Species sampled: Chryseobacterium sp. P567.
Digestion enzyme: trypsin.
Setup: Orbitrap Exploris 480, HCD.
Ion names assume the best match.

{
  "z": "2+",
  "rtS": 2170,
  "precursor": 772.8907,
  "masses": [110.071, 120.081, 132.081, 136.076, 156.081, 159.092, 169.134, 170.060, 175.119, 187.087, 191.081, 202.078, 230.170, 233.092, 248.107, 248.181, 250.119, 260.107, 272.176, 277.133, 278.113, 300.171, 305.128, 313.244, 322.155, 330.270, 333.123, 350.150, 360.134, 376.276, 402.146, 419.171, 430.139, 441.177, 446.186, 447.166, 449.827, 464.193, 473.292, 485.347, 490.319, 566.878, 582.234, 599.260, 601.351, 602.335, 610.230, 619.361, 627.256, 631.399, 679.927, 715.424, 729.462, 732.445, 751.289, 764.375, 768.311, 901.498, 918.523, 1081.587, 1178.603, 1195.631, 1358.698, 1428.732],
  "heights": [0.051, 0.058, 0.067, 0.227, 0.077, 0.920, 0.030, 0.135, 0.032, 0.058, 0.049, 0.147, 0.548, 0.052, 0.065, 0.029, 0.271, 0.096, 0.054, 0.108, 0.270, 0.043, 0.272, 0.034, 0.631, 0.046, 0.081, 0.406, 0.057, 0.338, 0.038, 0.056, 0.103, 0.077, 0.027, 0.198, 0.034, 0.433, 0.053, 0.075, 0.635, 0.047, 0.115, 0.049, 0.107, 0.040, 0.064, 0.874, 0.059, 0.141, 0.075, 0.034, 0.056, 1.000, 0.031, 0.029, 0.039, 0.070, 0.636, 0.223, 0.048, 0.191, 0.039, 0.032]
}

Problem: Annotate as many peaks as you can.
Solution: y1 = 376.28, y2 = 490.32, y3 = 619.36, y4 = 732.45, y5 = 918.52, y6 = 1081.59, y7 = 1195.63, y8 = 1358.70, b2 = 350.15, b3 = 464.19, b4 = 627.26, y2-NH3 = 473.29, y3-H2O = 601.35, y3-NH3 = 602.34, y4-NH3 = 715.42, y5-NH3 = 901.50, y7-NH3 = 1178.60, b3-H2O = 446.19, b3-NH3 = 447.17, b4-NH3 = 610.23, a2 = 322.16, a4 = 599.26, p-NH3^2 = 764.38, int. YN-CO = 250.12, int. WL-CO = 272.18, int. YN = 278.11, int. WL = 300.17, int. YNY = 441.18, Imm-Y = 136.08, Imm-W = 159.09, whole tag = 230.17

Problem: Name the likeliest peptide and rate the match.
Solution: WYNYWLENK(+229.16) (99%)

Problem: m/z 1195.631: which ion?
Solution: The peak at m/z 1195.631 is y7: the last 7 residues (NYWLENK), charge 1+.

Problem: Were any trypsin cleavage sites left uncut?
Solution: No.

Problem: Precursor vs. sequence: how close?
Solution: Error in ppm: +0.4 (calculated m/z 772.8904).

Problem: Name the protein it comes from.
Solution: Valine--tRNA ligase (valS, A0A1N7QT13, Chryseobacterium gambrini), residues 16 to 24 (other genes whose proteins hold it: 1).